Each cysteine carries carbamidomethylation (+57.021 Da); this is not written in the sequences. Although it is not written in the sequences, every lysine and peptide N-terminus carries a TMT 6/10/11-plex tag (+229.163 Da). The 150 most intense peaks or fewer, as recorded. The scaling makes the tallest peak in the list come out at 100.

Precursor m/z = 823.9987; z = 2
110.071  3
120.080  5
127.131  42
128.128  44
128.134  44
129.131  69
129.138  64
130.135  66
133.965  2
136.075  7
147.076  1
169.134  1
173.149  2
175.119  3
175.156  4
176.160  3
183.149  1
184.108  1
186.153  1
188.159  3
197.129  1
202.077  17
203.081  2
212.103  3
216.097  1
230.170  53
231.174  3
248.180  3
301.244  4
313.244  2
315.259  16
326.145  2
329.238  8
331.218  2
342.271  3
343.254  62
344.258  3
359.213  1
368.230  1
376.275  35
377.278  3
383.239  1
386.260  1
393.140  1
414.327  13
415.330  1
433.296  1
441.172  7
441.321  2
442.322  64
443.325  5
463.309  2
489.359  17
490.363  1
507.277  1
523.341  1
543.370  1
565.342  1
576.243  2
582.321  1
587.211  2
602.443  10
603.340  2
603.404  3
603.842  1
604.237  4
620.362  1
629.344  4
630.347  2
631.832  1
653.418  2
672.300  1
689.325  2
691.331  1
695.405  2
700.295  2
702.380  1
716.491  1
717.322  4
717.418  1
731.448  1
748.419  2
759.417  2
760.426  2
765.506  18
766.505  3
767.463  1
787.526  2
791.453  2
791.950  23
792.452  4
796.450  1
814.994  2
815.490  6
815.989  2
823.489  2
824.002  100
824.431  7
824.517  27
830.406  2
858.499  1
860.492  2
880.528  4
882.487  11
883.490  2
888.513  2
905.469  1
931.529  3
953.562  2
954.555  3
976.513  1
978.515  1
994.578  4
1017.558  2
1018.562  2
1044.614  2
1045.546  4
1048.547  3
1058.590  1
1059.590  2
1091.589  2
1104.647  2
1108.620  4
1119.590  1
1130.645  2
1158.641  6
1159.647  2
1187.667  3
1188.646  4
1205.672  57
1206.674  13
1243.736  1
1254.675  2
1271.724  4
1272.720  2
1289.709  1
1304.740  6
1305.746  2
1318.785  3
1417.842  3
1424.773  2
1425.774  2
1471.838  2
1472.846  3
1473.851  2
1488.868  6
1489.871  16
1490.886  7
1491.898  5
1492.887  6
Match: VITSTEALNLK (probable, 90%)
Chemical formula: C68[13C]8H133N15[15N]2O22
Error: -11.6 ppm
Bond coverage: 9 of 10
Measured neutral mass: 1645.983 Da
Marked peaks: 376.28 y1, 489.36 y2, 603.40 y3, 716.49 y4, 787.53 y5, 1104.65 y8, 1318.79 y10, 329.24 b1, 442.32 b2, 543.37 b3, 731.45 b5, 860.49 b6, 931.53 b7, 1044.61 b8, 301.24 a1, 414.33 a2, 814.99 precursor-18^2+, 815.49 precursor-17^2+, 824.00 precursor^2+, 230.17 cleaved tag, 127.13 reporter ion, 128.13 reporter ion, 128.13 reporter ion, 129.13 reporter ion, 129.14 reporter ion, 130.14 reporter ion, 231.17 cleaved tag 13C, 377.28 y1 13C, 415.33 a2 13C, 443.33 b2 13C, 490.36 y2 13C, 815.99 precursor-17^2+ 13C

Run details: Organism of origin: Chryseobacterium sp. P567. The protease here was trypsin. Instrument: Orbitrap Exploris 480; fragmentation: HCD.